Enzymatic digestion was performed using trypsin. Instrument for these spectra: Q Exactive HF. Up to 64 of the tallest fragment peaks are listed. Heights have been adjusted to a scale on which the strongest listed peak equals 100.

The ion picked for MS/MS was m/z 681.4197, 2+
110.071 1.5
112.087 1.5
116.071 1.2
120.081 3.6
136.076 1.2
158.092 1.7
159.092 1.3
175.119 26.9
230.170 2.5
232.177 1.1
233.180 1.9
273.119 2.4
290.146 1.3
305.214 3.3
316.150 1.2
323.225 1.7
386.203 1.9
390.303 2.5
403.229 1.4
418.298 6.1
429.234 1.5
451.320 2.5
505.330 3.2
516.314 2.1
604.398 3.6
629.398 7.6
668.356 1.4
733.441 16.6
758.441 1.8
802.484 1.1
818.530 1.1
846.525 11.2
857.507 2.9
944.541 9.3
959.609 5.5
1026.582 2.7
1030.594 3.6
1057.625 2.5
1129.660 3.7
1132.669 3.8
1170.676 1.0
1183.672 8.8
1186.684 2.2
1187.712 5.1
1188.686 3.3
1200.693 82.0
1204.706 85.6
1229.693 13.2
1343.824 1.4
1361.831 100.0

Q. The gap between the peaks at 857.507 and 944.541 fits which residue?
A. The spacing comes out at 87.034. That corresponds to serine (S), residue mass 87.032.

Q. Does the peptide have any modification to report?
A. Yes, the peptide bears a TMTpro tag on the N-terminus.

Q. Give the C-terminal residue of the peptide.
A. Arginine, symbol R.

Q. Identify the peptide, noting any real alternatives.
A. (tmtpro)-LSVEILLDR
How sure: 99%

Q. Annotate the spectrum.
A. 112.087 immonium R-NH3, 158.092 y1-NH3, 175.119 y1, 273.119 y2-NH3, 290.146 y2, 305.214 tag ion, 316.150 int SVE, 386.203 y3-NH3, 390.303 a1, 403.229 y3, 418.298 b1, 429.234 int SVEI, 505.330 b2, 516.314 y4, 604.398 b3, 629.398 y5, 733.441 b4, 758.441 y6, 818.530 a5, 846.525 b5, 857.507 y7, 944.541 y8, 959.609 b6, 1187.712 b8, 1361.831 prec

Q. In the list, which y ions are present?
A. y1, y2, y3, y4, y5, y6, y7 and y8.

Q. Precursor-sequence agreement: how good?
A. Error in ppm: -0.2 (calculated m/z 681.4198).

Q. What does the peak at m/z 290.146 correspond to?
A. The ion observed at m/z 290.146 is y2. It represents the last 2 residues (DR), charge 1+.

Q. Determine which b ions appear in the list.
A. b1, b2, b3, b4, b5, b6 and b8.